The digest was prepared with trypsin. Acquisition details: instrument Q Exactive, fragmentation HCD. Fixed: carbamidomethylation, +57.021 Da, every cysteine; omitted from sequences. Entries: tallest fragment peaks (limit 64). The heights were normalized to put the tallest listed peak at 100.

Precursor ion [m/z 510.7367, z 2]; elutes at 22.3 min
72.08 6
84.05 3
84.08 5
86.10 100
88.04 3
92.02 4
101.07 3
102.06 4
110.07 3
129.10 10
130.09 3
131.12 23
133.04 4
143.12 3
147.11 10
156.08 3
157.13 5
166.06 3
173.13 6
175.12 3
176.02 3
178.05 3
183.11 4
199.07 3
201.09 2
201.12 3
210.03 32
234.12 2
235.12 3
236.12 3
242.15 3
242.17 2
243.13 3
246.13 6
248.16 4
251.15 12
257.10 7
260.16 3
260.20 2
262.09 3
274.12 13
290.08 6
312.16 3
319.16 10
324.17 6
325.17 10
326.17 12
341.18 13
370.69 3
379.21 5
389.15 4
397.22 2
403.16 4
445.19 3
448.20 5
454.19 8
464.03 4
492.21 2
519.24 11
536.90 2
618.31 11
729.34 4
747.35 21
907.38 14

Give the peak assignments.
147.11 = y1 | 319.16 = y3 | 448.20 = y4 | 519.24 = y5 | 618.31 = y6 | 747.35 = y7 | 907.38 = y8 | 454.19 = y8++ | 274.12 = b2 | 403.16 = b3 | 129.10 = y1-H2O | 130.09 = y1-NH3 | 729.34 = y7-H2O | 445.19 = y8-H2O++ | 246.13 = a2 | 201.09 = AE internal | 262.09 = CE-CO internal | 290.08 = CE internal | 389.15 = CEV internal | 72.08 = V immonium | 84.05 = E-H2O immonium | 84.08 = K-NH3 immonium | 86.10 = L/I immonium | 88.04 = D immonium | 102.06 = E immonium | 133.04 = C(cam) immonium

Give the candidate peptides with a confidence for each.
ICEVAEGDK (99%)

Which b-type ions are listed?
b2 and b3.

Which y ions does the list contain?
y1, y3, y4, y5, y6, y7 and y8.